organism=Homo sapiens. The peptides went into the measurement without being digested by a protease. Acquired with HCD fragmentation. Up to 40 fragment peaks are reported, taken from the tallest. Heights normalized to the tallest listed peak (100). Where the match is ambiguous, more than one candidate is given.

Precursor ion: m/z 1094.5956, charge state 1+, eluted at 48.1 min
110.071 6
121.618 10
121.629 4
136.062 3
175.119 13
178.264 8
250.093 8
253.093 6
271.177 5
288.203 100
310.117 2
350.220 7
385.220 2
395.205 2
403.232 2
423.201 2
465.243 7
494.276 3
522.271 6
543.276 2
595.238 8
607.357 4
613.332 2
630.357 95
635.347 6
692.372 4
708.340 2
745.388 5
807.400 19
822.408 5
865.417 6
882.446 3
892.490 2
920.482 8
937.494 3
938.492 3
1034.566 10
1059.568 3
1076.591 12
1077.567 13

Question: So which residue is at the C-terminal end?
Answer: Arginine [R].

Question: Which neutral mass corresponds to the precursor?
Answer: Applying (m/z − 1.00728) × 1 yields 1093.588 Da.

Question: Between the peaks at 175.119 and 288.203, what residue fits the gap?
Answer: The step is 113.084; leucine or isoleucine (L/I) has residue mass 113.084 and matches it.

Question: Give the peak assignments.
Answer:
ion	m/z
y1	175.119
y2	288.203
y3	403.232
y6	630.357
y7	745.388
y8	882.446
b3	350.220
b4	465.243
b5	522.271
b6	635.347
b7	692.372
b8	807.400
b9	920.482
y3-H2O	385.220
y6-NH3	613.332
y8-NH3	865.417
a5	494.276
a6	607.357
a9	892.490
p-H2O	1076.591
p-NH3	1077.567
int HD	253.093
int HDG	310.117
int HDGL	423.201
immonium H	110.071

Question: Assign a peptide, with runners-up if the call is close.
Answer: LVHDGLGDLR [very strong, 99%]